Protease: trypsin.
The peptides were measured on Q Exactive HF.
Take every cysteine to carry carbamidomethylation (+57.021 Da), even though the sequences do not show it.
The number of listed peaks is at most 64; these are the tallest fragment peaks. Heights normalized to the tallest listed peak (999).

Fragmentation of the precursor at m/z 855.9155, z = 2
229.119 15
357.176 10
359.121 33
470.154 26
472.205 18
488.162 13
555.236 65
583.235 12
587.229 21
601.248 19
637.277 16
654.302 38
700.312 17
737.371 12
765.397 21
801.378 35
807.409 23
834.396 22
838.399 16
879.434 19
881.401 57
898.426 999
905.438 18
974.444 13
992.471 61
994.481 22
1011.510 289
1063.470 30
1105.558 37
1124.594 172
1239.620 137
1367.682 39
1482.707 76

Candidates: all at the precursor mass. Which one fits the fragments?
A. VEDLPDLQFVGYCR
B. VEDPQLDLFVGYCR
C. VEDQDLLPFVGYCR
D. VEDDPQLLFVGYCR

Answer: C (VEDQDLLPFVGYCR).

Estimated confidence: almost certain, 99%
Identified fragments: 555.236 y4; 654.302 y5; 801.378 y6; 898.426 y7; 1011.510 y8; 1124.594 y9; 1239.620 y10; 1367.682 y11; 1482.707 y12; 229.119 b2; 472.205 b4; 587.229 b5; 700.312 b6; 637.277 y5-NH3; 881.401 y7-NH3; 994.481 y8-NH3; 357.176 int QDL; 359.121 int DQD; 488.162 int EDQD
Another precursor seems to contribute: TTFFHHEYPWILSASDDQTIR/3 at m/z 855.42, with 834.396 y7; 905.438 y8; 992.471 y9; 1063.470 b8